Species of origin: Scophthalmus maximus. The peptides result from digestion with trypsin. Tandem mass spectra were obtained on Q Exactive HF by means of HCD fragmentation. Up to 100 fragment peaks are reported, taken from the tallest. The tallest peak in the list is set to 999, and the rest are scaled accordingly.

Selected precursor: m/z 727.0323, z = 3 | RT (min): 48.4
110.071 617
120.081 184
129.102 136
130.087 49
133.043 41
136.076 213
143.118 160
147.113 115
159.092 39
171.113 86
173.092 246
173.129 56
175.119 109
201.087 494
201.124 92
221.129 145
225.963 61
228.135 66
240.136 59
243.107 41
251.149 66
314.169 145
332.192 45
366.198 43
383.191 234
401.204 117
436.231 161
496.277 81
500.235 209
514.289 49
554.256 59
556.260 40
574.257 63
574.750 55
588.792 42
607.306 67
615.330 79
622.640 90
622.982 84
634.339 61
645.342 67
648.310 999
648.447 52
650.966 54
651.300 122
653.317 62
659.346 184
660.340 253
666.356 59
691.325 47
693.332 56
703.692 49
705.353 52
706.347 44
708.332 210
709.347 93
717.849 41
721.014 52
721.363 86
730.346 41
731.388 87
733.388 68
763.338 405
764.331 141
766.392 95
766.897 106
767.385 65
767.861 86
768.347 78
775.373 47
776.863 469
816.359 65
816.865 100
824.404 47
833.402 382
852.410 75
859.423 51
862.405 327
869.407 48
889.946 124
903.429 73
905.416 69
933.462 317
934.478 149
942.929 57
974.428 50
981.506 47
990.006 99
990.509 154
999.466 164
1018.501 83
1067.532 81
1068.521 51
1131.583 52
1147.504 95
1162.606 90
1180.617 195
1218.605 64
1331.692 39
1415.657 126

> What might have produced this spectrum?
1. AELSILHSDTLHVDPDNFR (prob. 0.99)

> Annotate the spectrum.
{"110.071": "H immonium", "120.081": "F immonium", "173.092": "a2+", "173.129": "internal-LS-CO", "175.119": "y1+", "201.087": "b2+", "201.124": "internal-LS", "251.149": "internal-LH", "314.169": "b3+", "383.191": "b4-H2O+", "401.204": "b4+", "436.231": "y3+", "496.277": "b5-H2O+", "500.235": "y8++", "514.289": "b5+", "607.306": "y10++", "622.640": "y16+++", "648.310": "y5+", "659.346": "b12++", "660.340": "y17+++", "708.332": "y12++", "721.363": "precursor-NH3+++", "763.338": "y6+", "766.392": "b14++", "766.897": "b14++ 13C", "767.861": "y13-H2O++", "768.347": "y13-NH3++", "776.863": "y13++", "824.404": "y14-H2O++", "833.402": "y14++", "862.405": "y7+", "889.946": "y15++", "933.462": "y16++", "990.006": "y17++", "990.509": "y17++ 13C", "999.466": "y8+", "1067.532": "b10+", "1162.606": "b11-H2O+", "1180.617": "b11+", "1415.657": "y12+"}